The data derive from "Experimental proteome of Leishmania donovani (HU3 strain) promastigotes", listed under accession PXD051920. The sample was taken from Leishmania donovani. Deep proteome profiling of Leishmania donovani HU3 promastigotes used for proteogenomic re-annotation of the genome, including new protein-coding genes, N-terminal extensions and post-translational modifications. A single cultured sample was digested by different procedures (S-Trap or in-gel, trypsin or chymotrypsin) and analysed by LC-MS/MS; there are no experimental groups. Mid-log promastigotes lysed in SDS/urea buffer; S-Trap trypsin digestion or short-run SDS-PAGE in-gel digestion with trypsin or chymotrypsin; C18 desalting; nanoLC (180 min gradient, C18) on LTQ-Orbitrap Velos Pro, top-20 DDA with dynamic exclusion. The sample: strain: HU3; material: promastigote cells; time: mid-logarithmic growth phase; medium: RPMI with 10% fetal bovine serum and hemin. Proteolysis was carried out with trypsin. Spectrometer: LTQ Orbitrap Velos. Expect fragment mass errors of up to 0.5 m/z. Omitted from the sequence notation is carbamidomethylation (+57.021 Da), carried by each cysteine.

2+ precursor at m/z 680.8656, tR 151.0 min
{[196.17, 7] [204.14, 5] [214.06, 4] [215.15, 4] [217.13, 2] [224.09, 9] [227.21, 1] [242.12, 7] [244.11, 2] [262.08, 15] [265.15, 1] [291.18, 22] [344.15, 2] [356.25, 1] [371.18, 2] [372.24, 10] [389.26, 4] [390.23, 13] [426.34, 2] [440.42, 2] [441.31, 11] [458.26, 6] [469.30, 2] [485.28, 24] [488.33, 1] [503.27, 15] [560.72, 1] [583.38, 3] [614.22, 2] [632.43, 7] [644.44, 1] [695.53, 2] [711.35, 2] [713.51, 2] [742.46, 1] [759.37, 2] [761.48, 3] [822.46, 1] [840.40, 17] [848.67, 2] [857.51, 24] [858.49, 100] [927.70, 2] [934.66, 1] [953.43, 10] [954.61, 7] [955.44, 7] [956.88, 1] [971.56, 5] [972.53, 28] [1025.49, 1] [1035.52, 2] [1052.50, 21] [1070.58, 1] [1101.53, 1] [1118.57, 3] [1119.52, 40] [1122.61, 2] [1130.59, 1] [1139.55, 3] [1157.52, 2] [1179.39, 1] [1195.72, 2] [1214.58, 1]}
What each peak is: y2 = 204.14, y3 = 291.18, y4 = 390.23, y6 = 632.43, y7 = 761.48, y8 = 858.49, y9 = 972.53, y10 = 1119.52, b2 = 242.12, b3 = 389.26, b8 = 971.56, b9 = 1070.58, b2-H2O = 224.09, b3-H2O = 371.18, b5-NH3 = 583.38, b7-H2O = 840.40, b8-H2O = 953.43, b9-H2O = 1052.50, b10-H2O = 1139.55, a2 = 214.06, b3-NH3 or y4-H2O = 372.24, b4-H2O or y5-H2O = 485.28, b4 or y5 = 503.27, b8-H2O isotope = 954.61
Suggested sequence: QLFNPEQ[+0.9840]LVSGK
Assignment confidence: 0.85
Runners-up: -
Modified residues: deamidation on Q7
Monoisotopic mass: 1359.7034 Da
Matched intensity: 74%